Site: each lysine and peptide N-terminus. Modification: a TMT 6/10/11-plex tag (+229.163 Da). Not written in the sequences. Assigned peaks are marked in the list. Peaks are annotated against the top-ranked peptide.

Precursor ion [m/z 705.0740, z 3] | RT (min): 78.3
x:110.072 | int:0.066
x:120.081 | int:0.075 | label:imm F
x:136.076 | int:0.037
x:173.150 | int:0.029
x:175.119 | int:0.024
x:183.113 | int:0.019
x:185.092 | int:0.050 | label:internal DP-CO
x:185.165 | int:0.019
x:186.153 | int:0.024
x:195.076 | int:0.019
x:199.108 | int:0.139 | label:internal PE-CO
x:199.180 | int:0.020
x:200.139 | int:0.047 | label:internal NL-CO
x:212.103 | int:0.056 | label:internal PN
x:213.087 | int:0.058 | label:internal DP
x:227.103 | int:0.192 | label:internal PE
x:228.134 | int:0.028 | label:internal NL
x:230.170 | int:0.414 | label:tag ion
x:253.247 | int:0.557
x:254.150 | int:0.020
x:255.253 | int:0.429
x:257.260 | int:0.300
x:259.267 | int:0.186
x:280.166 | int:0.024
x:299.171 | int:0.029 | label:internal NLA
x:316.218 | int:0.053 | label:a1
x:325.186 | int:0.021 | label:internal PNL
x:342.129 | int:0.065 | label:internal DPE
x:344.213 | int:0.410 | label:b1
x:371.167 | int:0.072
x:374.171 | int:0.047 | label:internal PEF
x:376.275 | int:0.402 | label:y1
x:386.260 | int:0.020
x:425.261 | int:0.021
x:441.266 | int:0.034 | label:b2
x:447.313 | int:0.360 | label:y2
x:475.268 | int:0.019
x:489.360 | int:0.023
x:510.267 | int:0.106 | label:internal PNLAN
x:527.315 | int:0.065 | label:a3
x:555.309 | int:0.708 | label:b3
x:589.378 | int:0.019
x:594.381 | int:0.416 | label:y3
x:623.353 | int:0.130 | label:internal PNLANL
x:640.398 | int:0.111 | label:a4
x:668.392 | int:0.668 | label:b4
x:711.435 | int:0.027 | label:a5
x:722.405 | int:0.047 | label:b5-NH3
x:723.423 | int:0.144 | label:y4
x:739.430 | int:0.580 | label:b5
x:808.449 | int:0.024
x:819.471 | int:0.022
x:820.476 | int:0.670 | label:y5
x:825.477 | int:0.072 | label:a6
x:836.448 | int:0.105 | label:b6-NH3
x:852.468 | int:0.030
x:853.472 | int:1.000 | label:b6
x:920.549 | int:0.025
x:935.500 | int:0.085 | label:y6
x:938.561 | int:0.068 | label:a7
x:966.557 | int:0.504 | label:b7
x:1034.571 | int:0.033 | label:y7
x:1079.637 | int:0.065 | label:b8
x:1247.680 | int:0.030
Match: NPNLANLLVDPEFAK 0.99
Elemental formula: C91[13C]8H159N21[15N]2O27 | Theoretical neutral mass: 2112.1985 Da | Error: +0.8 ppm | Backbone bonds with an ion: 14 of 14 | Order not shown by the fragments: none

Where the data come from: Sample source (organism): Lathyrus oleraceus subsp. oleraceus. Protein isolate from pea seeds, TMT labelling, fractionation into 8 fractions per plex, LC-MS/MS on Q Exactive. Experimental condition: material: seed protein isolate. The protease used was trypsin. MS/MS acquired on Q Exactive.